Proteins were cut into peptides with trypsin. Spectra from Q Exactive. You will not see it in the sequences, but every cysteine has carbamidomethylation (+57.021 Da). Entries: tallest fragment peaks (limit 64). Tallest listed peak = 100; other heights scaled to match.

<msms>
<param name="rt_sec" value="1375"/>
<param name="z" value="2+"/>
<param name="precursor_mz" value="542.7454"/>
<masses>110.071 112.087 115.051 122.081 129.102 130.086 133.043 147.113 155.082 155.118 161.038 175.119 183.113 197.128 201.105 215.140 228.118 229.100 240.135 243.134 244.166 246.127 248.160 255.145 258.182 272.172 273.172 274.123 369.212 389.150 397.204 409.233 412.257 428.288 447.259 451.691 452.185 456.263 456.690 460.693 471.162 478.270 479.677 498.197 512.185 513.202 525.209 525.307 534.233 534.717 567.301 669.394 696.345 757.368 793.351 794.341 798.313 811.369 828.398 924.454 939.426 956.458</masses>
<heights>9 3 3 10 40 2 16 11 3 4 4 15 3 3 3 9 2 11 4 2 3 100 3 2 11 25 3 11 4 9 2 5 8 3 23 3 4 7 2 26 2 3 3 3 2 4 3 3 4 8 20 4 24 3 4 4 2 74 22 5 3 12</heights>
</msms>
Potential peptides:
- CIDEGTHPR, probability 0.99
Modifications: only the fixed ones | Precursor mass error: -0.5 ppm | Share of listed intensity explained: 52% | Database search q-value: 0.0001 | Neutral mass: 1083.476 Da
Fragment matches:
| m/z | ion |
|---|---|
| 110.071 | imm. H |
| 112.087 | imm. R-NH3 |
| 133.043 | a1 |
| 175.119 | y1 |
| 246.127 | a2 |
| 255.145 | y2-NH3 |
| 272.172 | y2 |
| 274.123 | b2 |
| 389.150 | b3 |
| 409.233 | y3 |
| 534.233 | parent-NH3++ |
| 567.301 | y5 |
| 696.345 | y6 |
| 794.341 | y7-NH3 |
| 811.369 | y7 |
| 924.454 | y8 |